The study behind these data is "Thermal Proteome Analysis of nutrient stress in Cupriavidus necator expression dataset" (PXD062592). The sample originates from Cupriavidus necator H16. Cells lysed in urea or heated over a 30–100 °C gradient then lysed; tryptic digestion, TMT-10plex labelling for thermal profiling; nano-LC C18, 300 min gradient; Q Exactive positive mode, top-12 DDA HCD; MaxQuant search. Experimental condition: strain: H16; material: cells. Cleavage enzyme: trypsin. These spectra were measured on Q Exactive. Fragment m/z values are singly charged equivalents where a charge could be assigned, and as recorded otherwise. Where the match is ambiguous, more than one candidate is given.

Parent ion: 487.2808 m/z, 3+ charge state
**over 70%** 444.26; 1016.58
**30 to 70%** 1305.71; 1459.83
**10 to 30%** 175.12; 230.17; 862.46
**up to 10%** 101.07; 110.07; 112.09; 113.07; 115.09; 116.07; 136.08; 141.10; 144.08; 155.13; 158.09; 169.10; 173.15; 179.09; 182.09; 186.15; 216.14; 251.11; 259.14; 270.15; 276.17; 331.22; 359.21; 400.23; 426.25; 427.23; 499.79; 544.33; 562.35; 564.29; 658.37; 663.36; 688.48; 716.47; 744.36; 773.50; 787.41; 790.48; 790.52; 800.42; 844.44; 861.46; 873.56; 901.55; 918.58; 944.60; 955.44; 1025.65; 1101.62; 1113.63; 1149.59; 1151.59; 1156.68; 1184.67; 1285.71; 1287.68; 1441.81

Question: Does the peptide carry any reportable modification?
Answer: Yes, it carries a TMT 6/10/11-plex tag on the N-terminus and a TMT 6/10/11-plex tag on K2.

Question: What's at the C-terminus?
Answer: Arginine [R].

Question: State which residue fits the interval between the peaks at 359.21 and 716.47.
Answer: The match is lysine (K) with a TMT 6/10/11-plex tag: gap 357.26, residue mass 357.26.

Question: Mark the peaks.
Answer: {"b5": 1016.58, "y4": 444.26, "parent": 1459.83, "y1": 175.12, "whole tag": 230.17, "b4": 901.55, "y1-NH3": 158.09, "b7": 1184.67, "y4-NH3": 427.23, "a4": 873.56, "y2-NH3": 259.14, "immonium R-NH3": 112.09, "a7": 1156.68, "int. PA": 169.10, "b1": 359.21, "int. K(tmt)GQD": 658.37, "b6": 1113.63, "a2": 688.48, "b2": 716.47, "b3": 773.50, "int. PA-CO": 141.10, "y4-H2O": 426.25, "y8": 1101.62, "a1": 331.22, "int. PAT": 270.15, "b8": 1285.71, "immonium Q": 101.07, "y2": 276.17, "b5-H2O++": 499.79, "y7": 744.36}

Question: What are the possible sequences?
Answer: (tmt)-EK(tmt)GQDPATR
Confidence in the match: 0.99
Competing matches: none

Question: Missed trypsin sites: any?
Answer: It contains 1, located after K2.